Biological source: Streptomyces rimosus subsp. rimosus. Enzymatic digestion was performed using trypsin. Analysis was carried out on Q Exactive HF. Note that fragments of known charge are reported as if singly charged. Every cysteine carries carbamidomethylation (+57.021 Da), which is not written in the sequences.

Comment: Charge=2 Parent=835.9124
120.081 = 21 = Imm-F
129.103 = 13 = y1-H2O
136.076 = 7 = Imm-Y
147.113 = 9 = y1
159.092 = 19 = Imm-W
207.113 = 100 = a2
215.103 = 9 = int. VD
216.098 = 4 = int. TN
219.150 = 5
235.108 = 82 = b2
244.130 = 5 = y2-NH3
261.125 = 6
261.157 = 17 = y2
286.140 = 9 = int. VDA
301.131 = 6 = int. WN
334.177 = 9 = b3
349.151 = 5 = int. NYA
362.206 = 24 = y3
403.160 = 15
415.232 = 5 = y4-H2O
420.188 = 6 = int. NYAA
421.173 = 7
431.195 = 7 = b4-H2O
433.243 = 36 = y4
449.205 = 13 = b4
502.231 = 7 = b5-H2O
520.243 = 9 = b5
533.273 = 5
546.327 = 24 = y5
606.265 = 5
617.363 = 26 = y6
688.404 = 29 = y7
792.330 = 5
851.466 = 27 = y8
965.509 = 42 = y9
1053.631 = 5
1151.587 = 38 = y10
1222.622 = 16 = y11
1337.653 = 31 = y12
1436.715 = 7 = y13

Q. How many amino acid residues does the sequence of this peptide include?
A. Its length is 15 residues.

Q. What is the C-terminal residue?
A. K, that is, lysine.

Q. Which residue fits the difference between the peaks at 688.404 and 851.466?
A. The peaks are 163.062 apart, matching tyrosine (Y) with residue mass 163.063.

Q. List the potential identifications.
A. SFVDAWNYAALATNK (very high)

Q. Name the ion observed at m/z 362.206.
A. The annotation at m/z 362.206 is y3, which stands for the last 3 residues (TNK), charge 1+.